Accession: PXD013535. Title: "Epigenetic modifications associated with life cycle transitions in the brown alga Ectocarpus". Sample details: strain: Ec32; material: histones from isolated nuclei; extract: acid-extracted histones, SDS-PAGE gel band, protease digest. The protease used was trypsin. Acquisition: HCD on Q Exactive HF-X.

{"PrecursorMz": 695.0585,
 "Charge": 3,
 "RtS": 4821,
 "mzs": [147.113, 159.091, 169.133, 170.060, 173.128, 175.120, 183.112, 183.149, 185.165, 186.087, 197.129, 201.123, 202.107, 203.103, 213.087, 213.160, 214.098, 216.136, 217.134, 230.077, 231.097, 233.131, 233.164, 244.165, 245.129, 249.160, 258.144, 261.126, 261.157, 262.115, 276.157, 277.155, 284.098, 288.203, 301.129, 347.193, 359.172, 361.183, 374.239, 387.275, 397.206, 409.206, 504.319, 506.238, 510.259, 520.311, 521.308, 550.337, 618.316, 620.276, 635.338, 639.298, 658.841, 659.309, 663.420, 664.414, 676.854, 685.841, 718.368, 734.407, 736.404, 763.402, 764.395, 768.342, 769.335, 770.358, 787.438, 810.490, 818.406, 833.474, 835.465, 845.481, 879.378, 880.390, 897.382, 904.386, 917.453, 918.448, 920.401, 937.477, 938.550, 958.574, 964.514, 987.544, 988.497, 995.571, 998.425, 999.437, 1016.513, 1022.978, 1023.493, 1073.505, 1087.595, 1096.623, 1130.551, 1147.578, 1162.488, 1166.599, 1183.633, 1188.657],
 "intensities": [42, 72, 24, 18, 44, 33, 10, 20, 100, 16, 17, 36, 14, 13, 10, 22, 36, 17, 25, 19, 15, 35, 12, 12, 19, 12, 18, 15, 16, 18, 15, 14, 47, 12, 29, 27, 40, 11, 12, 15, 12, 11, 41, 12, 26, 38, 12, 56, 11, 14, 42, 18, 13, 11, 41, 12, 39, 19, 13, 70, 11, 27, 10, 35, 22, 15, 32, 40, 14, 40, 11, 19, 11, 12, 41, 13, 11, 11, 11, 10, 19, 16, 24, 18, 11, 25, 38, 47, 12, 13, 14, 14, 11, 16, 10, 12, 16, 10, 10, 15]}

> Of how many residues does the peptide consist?
Length: 18 residues.

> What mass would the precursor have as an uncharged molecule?
M = (m/z − 1.00728) × 3 = 2082.154 Da.

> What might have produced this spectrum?
KYLVPADLSTGQFIYVIR (confidence 99%)

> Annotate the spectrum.
mz,ion
175.120,y1
288.203,y2
387.275,y3
504.319,b4
550.337,y4
663.420,y5
787.438,b7
810.490,y6
938.550,y7
987.544,b9
995.571,y8
1096.623,y9
Probable second peptide in the scan: WNPFNFNYTEEEYAEK/3 at m/z 694.30, with y1 147.113, y2 276.157, b2 301.129, y3 347.193, y4 510.259, y5 639.298, y6 768.342, y7 897.382